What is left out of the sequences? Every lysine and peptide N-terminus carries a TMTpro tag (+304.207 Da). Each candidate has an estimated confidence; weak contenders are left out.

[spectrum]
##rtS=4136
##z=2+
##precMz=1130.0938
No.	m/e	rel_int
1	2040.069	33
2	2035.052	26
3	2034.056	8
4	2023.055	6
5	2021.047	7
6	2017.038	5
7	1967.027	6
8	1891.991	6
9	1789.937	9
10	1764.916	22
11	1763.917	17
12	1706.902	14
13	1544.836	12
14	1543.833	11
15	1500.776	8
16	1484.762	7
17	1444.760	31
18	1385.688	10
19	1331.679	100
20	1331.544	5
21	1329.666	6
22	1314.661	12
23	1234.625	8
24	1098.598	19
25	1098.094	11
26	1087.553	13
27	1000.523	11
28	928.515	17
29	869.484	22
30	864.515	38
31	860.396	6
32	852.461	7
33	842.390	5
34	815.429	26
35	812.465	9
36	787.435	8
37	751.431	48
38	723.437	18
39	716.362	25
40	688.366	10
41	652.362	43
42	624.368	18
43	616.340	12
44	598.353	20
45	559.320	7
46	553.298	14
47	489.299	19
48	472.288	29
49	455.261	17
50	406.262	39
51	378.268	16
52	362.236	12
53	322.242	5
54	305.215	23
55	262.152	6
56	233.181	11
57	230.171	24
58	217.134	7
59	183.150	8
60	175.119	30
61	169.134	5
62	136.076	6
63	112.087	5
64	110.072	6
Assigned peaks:
  112.087 immonium R-17
  136.076 immonium Y
  175.119 y1
  262.152 y2
  305.215 cleaved tag
  378.268 a1
  406.262 b1
  455.261 y4-17
  472.288 y4
  489.299 b2-64
  553.298 b2
  559.320 y5
  616.340 y6
  652.362 b3-64
  688.366 a3
  716.362 b3
  751.431 b4-64
  787.435 a4
  812.465 y8
  815.429 b4
  852.461 y9-17
  864.515 b5-64
  869.484 y9
  928.515 b5
  1000.523 y10
  1087.553 y11
  1098.094 precursor-64^2+
  1098.598 precursor-64^2+ 13C
  1234.625 y12
  1314.661 y13-17
  1331.679 y13
  1444.760 y14
  1543.833 y15
  1544.836 y15 13C
  1706.902 y16
  1789.937 y17-64
Interpretation: TM[Oxidation]YVLPFSMGPVGSPLSR [99%]
Modified residues: oxidation on M2; Elemental formula: C96[13C]7H164N22[15N]2O28S2; Mass error: -1.5 ppm; Intensity explained: 70%; Bond coverage: 15 of 17; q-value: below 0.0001; Source protein: Phosphoenolpyruvate carboxykinase [GTP], mitochondrial (PCK2, Q16822); Residues: 156-173; Observed mass: 2258.173 Da; Residues the ladder does not order: P11-V12, P15-L16

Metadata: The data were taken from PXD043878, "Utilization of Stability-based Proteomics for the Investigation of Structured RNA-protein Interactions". The material is from Homo sapiens. Experimental condition: strain: LNCaP; material: nuclear lysate. The digestion used trypsin. The measurements used Orbitrap Exploris 480 as the mass spectrometer and HCD for fragmentation.